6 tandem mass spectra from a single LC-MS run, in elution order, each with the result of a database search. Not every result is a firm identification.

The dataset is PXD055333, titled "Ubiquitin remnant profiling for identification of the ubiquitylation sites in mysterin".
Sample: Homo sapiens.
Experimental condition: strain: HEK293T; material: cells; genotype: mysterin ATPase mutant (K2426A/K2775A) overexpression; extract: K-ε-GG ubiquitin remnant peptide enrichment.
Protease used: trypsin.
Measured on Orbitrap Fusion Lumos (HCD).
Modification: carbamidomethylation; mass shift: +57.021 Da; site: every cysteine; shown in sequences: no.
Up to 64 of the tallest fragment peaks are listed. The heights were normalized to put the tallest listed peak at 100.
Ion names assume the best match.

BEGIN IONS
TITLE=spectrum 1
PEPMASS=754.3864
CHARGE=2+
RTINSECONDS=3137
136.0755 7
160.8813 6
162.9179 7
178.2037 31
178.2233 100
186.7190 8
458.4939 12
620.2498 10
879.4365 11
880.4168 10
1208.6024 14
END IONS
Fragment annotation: 879.4365 (y7), 1208.6024 (y9), 136.0755 (Y immonium)
Sequence: LWSK(gg)YNADQIR
Estimated confidence: possible

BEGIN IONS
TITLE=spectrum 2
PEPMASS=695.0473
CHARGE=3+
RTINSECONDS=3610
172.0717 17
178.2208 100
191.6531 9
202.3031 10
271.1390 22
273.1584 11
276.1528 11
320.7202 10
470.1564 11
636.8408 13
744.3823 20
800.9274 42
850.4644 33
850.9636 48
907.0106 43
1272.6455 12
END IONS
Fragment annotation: 276.1528 (y2), 1272.6455 (y10), 636.8408 (y10^2), 744.3823 (y12^2), 800.9274 (y13^2), 850.4644 (y14^2), 907.0106 (y15^2), 172.0717 (b2), 271.1390 (b3), 850.9636 (y14^2 13C)
Sequence: GNVLVLSQHK(gg)FASNVVEK
Estimated confidence: likely
Close rivals: GNVLVLSQHKFASNVVEK(gg) - unlikely
From protein: Pumilio homolog 1 (PUM1, Q14671)

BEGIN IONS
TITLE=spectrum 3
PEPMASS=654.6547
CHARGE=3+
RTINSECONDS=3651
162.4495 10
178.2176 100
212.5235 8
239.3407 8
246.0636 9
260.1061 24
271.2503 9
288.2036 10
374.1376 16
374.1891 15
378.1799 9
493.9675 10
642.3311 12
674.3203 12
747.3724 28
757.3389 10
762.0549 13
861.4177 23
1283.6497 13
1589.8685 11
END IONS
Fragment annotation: 747.3724 (y6), 374.1891 (y6^2), 861.4177 (y7), 674.3203 (y11^2), 260.1061 (b2), 374.1376 (internal-PM(ox)E)
Sequence: MQLK(gg)PM(ox)EINPEM(ox)LNK
Estimated confidence: probable
Elemental formula: C82H140N22O27S3; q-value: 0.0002; From protein: Ubiquitin carboxyl-terminal hydrolase isozyme L1 (UCHL1, P09936)

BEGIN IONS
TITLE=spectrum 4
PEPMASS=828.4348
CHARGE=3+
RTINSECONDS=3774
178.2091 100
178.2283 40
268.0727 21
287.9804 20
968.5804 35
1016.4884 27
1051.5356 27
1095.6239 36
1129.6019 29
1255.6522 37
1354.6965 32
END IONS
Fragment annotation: 1095.6239 (y9), 1255.6522 (y10), 1354.6965 (y11), 1016.4884 (b8), 1129.6019 (b9)
Sequence: KDETK(gg)TQAIVCQQLDLTHLK
Estimated confidence: unlikely
Close rivals: K(gg)DETKTQAIVCQQLDLTHLK - unlikely

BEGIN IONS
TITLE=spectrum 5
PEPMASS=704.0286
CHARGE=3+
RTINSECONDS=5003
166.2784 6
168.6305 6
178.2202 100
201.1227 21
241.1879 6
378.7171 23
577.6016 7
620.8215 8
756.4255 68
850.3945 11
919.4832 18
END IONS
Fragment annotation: 756.4255 (y6), 378.7171 (y6^2), 919.4832 (y7), 201.1227 (a2)
Sequence: DIIK(gg)EYTDVYPEIIER
Estimated confidence: possible

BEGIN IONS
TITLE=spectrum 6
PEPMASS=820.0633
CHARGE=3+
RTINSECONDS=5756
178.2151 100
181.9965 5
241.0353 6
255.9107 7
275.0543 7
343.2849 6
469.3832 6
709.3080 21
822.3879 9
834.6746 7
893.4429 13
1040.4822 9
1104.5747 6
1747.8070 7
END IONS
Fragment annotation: 709.3080 (y5), 822.3879 (y6), 893.4429 (y7), 1040.4822 (y8)
Sequence: VSTEEELK(gg)FLQM(ox)ALWSCTR
Estimated confidence: possible